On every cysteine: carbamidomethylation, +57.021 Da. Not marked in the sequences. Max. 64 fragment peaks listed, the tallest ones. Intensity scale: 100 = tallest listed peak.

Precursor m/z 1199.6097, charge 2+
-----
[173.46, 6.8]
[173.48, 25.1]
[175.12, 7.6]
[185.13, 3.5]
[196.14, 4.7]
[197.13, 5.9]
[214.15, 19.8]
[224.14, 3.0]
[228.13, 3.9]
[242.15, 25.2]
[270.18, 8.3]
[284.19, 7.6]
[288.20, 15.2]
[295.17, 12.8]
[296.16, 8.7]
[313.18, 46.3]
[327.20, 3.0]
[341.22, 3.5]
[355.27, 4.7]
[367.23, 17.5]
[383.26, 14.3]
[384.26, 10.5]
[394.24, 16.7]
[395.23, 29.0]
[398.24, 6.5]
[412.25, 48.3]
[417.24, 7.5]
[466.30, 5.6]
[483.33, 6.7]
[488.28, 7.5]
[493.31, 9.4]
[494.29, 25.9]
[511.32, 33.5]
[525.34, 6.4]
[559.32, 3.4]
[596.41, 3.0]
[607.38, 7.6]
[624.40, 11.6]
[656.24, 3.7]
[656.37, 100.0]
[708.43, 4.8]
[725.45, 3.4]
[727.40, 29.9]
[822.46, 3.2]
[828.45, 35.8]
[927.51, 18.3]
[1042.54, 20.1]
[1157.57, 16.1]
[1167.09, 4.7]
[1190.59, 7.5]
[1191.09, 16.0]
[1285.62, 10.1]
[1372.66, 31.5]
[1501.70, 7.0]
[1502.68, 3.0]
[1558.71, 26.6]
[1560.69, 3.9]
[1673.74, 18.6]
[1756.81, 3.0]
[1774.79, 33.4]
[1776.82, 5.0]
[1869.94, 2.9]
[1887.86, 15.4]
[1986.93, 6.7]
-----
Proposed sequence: QIAVVITDGESQDDVTAPAAELR, confident, 99%
PTMs: none
Molecular formula: C101H168N28O39
Mass error: +1.0 ppm
Intensity explained: 87%
Cleavages seen: 21 of 22
Taxon: Labeo rohita
Peak labels:
175.12	y1
185.13	internal-IA
214.15	a2
224.14	b2-H2O
242.15	b2
270.18	internal-AVV
284.19	internal-IAV
288.20	y2
295.17	b3-H2O
296.16	b3-NH3
313.18	b3
383.26	internal-IAVV
384.26	a4
394.24	b4-H2O
395.23	b4-NH3
412.25	b4
417.24	y3
483.33	a5
488.28	y4
493.31	b5-H2O
494.29	b5-NH3
511.32	b5
559.32	y5
607.38	b6-NH3
624.40	b6
656.37	y6
708.43	b7-NH3
725.45	b7
727.40	y7
822.46	b8-H2O
828.45	y8
927.51	y9
1042.54	y10
1157.57	y11
1190.59	precursor-H2O²⁺
1191.09	precursor-NH3²⁺
1285.62	y12
1372.66	y13
1501.70	y14
1558.71	y15
1673.74	y16
1774.79	y17
1887.86	y18
1986.93	y19

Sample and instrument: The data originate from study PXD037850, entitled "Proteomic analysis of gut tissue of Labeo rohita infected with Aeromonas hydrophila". The sample was prepared from Labeo rohita. Cleavage enzyme: trypsin. Mass spectrometer Orbitrap Fusion, fragmentation HCD.